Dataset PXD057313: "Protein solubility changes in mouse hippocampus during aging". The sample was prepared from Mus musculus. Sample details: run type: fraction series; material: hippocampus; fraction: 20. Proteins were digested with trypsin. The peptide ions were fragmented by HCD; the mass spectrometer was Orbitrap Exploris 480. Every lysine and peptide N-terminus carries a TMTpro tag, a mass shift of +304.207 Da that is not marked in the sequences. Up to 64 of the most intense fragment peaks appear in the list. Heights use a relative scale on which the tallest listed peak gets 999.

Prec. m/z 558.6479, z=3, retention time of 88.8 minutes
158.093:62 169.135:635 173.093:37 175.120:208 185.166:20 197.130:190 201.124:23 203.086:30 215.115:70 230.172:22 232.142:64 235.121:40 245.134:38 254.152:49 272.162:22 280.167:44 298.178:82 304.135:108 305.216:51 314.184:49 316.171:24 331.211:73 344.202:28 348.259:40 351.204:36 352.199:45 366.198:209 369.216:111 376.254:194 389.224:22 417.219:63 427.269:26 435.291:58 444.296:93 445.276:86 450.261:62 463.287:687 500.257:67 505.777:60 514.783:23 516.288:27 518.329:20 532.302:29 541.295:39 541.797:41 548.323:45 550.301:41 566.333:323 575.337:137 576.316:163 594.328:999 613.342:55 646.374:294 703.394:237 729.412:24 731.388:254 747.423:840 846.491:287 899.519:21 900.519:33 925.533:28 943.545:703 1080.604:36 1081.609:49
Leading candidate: ASMHPVTAMLVGR
Est. probability: 99%
Modified residues: only the fixed ones | Calculated monoisotopic mass: 1672.9078 Da | Mass error: +8.4 ppm | Share of listed intensity explained: 96% | Bond coverage: 12 of 12 | Source protein: Leukotriene A-4 hydrolase (Lta4h, P24527)
Ion assignments: 175.120 (y1) | 232.142 (y2) | 331.211 (y3) | 444.296 (y4) | 575.337 (y5) | 646.374 (y6) | 747.423 (y7) | 846.491 (y8) | 943.545 (y9) | 1080.604 (y10) | 376.254 (b1) | 463.287 (b2) | 594.328 (b3) | 731.388 (b4) | 366.198 (b4²⁺) | 514.783 (b7²⁺) | 550.301 (b8²⁺) | 158.093 (y1-NH3) | 215.115 (y2-NH3) | 314.184 (y3-NH3) | 427.269 (y4-NH3) | 729.412 (y7-H2O) | 925.533 (y9-H2O) | 445.276 (b2-H2O) | 576.316 (b3-H2O) | 505.777 (b7-H2O²⁺) | 541.295 (b8-H2O²⁺) | 348.259 (a1) | 435.291 (a2) | 566.333 (a3) | 703.394 (a4) | 169.135 (int PV-CO) | 173.093 (int TA) | 197.130 (int PV) | 201.124 (int VT) | 203.086 (int AM) | 235.121 (int HP) | 245.134 (int ML) | 254.152 (int VTA-H2O) | 272.162 (int VTA) | 280.167 (int PVT-H2O) | 298.178 (int PVT) | 304.135 (int TAM) | 316.171 (int AML) | 344.202 (int MLV) | 369.216 (int PVTA) | 417.219 (int TAML) | 500.257 (int PVTAM) | 613.342 (int PVTAML) | 305.216 (cleaved tag) | 541.797 (b8-H2O²⁺ iso1) | 1081.609 (y10 iso1)